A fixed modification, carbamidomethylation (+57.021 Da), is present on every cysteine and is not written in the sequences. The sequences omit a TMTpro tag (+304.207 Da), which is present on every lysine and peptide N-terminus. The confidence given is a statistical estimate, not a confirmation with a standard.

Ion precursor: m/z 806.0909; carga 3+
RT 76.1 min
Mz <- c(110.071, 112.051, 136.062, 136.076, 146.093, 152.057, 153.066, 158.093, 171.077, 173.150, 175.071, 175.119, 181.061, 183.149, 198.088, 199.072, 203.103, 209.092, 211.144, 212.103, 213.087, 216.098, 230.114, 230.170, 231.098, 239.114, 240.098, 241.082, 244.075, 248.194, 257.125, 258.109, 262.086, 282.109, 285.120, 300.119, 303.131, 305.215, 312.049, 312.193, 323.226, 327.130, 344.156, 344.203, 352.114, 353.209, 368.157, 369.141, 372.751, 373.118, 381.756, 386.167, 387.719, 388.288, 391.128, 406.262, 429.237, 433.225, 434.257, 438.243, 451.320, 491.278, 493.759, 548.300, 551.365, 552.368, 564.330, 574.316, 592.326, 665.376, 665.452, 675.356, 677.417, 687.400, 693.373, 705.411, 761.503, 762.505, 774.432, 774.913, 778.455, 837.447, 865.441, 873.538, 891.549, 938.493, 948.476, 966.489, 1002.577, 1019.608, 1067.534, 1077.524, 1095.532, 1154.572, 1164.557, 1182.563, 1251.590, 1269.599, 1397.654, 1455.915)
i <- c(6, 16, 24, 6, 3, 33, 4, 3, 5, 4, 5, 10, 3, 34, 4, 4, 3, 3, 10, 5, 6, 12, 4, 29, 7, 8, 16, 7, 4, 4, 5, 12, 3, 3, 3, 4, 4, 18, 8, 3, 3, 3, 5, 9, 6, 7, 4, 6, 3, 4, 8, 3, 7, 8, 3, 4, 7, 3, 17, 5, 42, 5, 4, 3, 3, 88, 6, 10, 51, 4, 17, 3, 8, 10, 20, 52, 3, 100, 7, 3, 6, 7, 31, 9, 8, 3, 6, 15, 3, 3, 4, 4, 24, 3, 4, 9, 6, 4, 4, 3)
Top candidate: EGTICTESSQQEPITK, firm, 99%
Share of listed intensity explained: 70%; Bond coverage: 15 of 15; Protein: E3 ubiquitin-protein ligase RNF10 (RNF10, Q8N5U6); Residues: 479-494; Organism: Homo sapiens; Neutral mass: 2415.251 Da
Interpreted peaks:
int(SS)	175.071
int(PI-CO)	183.149
int(SQ-H2O)	198.088
int(TE-CO)	203.103
int(PI)	211.144
int(TE-H2O)	213.087
int(SQ)	216.098
int(QE-CO)	230.114
int(TE)	231.098
int(QE-H2O)	240.098
int(CT-H2O)	244.075
int(QQ)	257.125
int(QE)	258.109
int(CT)	262.086
int(SSQ-H2O)	285.120
int(SSQ)	303.131
whole tag	305.215
int(PIT)	312.193
int(SQQ)	344.156
int(QQE-H2O)	368.157
y4-H2O^2	372.751
int(CTE-H2O)	373.118
y4^2	381.756
int(QQE)	386.167
int(CTE)	391.128
a1	406.262
b1	434.257
y1	451.320
b2	491.278
y2	552.368
a3	564.330
b3-H2O	574.316
b3	592.326
y3	665.452
a4	677.417
b4-H2O	687.400
b4	705.411
y4	762.505
a5	837.447
b5	865.441
y5-H2O	873.538
y5	891.549
a6	938.493
b6-H2O	948.476
b6	966.489
y6-NH3	1002.577
y6	1019.608
a7	1067.534
b7-H2O	1077.524
b7	1095.532
a8	1154.572
b8-H2O	1164.557
b8	1182.563
b9-H2O	1251.590
b9	1269.599
b10	1397.654

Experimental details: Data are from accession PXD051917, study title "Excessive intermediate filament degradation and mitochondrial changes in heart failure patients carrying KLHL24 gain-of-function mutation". The sample under study is from Homo sapiens. Proteolytic enzyme: trypsin. Acquisition details: instrument Orbitrap Exploris 480, fragmentation HCD.